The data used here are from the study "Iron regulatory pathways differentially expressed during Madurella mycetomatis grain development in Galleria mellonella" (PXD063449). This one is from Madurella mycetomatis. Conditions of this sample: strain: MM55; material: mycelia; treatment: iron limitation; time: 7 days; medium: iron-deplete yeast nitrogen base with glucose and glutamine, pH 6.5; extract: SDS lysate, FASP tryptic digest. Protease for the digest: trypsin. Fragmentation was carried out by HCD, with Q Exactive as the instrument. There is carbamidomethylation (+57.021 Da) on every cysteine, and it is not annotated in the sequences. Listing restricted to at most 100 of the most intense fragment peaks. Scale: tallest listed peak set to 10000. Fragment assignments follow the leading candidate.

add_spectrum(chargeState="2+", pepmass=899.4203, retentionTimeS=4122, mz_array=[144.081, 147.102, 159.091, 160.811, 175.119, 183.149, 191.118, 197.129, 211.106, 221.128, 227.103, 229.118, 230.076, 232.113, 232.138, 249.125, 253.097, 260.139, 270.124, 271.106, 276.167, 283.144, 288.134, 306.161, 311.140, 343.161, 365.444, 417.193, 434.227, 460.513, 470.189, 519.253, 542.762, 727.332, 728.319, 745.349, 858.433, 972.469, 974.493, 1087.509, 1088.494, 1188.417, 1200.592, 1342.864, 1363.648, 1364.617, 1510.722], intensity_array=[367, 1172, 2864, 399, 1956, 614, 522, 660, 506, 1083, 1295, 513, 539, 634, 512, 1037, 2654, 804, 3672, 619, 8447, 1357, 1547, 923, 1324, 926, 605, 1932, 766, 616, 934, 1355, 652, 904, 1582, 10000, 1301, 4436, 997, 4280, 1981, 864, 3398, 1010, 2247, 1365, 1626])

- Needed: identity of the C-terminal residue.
  Arginine (R).

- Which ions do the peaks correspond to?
  y1 +R (175.119), y2 +T (276.167), y4 +QD (519.253), y6 +PE (745.349), y7 +I (858.433), y8 +N (972.469), y9 +D (1087.509), y10 +L (1200.592), y11 +Y (1363.648), y12 +F (1510.722), b2 +WT (288.134), y6-H2O (727.332), y6-NH3 (728.319), b2-H2O (270.124), b3-H2O (417.193), a2 (260.139), int(TF-CO) (221.128), int(PE) (227.103), int(LD) (229.118), int(DN) (230.076), int(TF) (249.125), int(FY-CO) (283.144), int(FY) (311.140), int(LDN) (343.161), int(PEQD) (470.189), imm W (159.091)

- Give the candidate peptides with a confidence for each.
  WTFYLDNIPEQDTR 0.90

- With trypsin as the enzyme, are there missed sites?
  No.

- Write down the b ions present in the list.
  b2.

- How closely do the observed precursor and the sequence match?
  The error is -6.1 ppm relative to the theoretical m/z of 899.4258.

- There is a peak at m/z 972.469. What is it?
  m/z: 972.469 | Ion: y8 | Description: the last 8 residues (NIPEQDTR), charge 1+